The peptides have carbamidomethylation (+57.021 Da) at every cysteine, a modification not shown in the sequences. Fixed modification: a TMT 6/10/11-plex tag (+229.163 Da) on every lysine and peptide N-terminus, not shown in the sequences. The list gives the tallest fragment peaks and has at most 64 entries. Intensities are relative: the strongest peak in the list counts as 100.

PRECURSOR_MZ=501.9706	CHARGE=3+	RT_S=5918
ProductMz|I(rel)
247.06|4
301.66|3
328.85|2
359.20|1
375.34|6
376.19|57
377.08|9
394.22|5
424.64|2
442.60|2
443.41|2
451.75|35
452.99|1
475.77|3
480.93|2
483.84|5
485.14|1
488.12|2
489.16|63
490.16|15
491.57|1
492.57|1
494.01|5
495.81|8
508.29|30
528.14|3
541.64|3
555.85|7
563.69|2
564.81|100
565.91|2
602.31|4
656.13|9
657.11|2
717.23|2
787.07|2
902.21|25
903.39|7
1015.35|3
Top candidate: QGLQMDILK (confidence 99%)
Modified residues: only the fixed ones | Formula: C61[13C]8H120N14[15N]2O18S | Error: +0.2 ppm | Intensity explained: 89% | Bonds covered: 6 of 8 | Protein: Vesicular inhibitory amino acid transporter (Slc32a1, O35633) | Protein positions: 56-64 | Organism: Mus musculus | Observed mass: 1502.890 Da | Residues whose order the peaks leave open: Q1-L3
Annotation: y1 at 376.19 | y2 at 489.16 | y3 at 602.31 | y3++ at 301.66 | y4 at 717.23 | y5++ at 424.64 | b3 at 528.14 | b4 at 656.13 | b5++ at 394.22 | b6 at 902.21 | b6++ at 451.75 | b7 at 1015.35 | b7++ at 508.29 | b8++ at 564.81 | b8-H2O++ at 555.85 | precursor-H2O+++ at 495.81 | y1 M+1 at 377.08 | y2 M+1 at 490.16 | b4 M+1 at 657.11 | b6 M+1 at 903.39

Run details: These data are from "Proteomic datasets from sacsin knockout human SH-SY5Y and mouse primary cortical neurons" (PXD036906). Taxon: Mus musculus. Digestion enzyme: trypsin. Fragmentation = CID. Fragments were measured at unit resolution, so match them within 0.5 m/z.